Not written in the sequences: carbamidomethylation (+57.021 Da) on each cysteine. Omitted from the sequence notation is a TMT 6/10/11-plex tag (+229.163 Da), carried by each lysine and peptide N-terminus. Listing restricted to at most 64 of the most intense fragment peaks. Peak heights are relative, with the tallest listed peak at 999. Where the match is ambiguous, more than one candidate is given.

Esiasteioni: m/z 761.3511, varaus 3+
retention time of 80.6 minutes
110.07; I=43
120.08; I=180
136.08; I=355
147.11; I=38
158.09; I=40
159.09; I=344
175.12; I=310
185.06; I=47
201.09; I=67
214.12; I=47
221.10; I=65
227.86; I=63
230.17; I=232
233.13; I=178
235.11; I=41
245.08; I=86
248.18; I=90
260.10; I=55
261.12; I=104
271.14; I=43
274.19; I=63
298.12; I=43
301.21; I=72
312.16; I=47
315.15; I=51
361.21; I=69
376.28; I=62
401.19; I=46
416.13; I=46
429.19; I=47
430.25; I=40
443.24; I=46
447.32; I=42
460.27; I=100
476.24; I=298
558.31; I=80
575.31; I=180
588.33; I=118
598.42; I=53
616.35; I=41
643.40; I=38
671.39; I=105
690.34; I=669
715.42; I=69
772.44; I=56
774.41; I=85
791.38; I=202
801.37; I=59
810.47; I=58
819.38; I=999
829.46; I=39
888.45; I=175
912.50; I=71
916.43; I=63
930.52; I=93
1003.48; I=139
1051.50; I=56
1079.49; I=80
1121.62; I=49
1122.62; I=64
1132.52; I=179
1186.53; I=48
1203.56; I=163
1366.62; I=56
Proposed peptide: MDVDEPYAEDNWQWVR
Match confidence: confident
Modifications: only the fixed ones | Formula: C99[13C]4H145N24[15N]O32S | Monoisotopic mass: 2281.0313 Da | Share of listed intensity explained: 75% | Bond coverage: 15 of 15 | Residues whose order the peaks leave open: none
Peak labels: 175.12 y(1), 274.19 y(2), 460.27 y(3), 588.33 y(4), 774.41 y(5), 888.45 y(6), 1003.48 y(7), 1132.52 y(8), 1203.56 y(9), 1366.62 y(10), 361.21 b(1), 476.24 b(2), 575.31 b(3), 690.34 b(4), 819.38 b(5), 916.43 b(6), 1079.49 b(7), 158.09 y(1)-NH3, 443.24 y(3)-NH3, 1186.53 y(9)-NH3, 801.37 b(5)-H2O, 791.38 a(5), 1051.50 a(7), 201.09 int AE, 233.13 int PY-CO, 235.11 int YA, 245.08 int DE, 261.12 int PY, 315.15 int WQ, 429.19 int NWQ, 136.08 immonium Y, 159.09 immonium W, 230.17 intact tag

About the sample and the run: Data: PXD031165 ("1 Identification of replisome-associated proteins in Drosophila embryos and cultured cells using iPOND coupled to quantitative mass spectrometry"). The biological material was derived from Drosophila melanogaster. Conditions of this sample: extract: iPOND streptavidin pull-down of EdU-labelled nascent chromatin; multiplexed conditions: EdU pulse and thymidine chase replicates. Proteolysis was carried out with trypsin. MS2 fragmentation method: HCD.